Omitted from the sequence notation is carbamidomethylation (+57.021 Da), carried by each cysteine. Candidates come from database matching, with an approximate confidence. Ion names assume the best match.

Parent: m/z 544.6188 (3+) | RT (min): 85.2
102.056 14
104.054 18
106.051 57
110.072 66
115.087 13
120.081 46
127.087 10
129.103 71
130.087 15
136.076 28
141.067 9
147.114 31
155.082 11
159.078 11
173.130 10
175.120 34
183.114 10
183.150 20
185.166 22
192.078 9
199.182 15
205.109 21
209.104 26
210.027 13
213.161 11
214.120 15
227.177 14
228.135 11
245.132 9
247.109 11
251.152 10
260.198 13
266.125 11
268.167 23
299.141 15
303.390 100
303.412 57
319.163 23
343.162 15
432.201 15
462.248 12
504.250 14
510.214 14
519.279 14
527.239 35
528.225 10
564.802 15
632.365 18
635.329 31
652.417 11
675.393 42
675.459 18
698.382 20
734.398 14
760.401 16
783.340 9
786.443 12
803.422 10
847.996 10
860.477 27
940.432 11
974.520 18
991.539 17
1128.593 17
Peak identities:
ion	m/z
y1	106.051
y5	504.250
b2	214.120
b7	635.329
b8	734.398
b11	991.539
b12	1128.593
b12^2+	564.802
b15^2+	698.382
b5-H2O^2+	245.132
b9-H2O	803.422
b11-NH3	974.520
int(GAV)	228.135
int(PIG)	268.167
imm. M	104.054
imm. H	110.072
Peptide: VNVHGGAVSIGHPIGMS
Chance of being right: 0.90
Modified residues: none; Chemical formula: C70H114N22O21S; Calculated mass: 1630.8250 Da; Precursor neutral mass: 1630.835 Da; Order taken from the database: V1-N2, V3-A7, S9-G11, P13-G15

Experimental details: The sample comes from Drosophila melanogaster. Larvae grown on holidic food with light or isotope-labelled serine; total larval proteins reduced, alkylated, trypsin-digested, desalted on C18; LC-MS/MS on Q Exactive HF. Proteins were digested with trypsin. MS/MS fragmentation: HCD.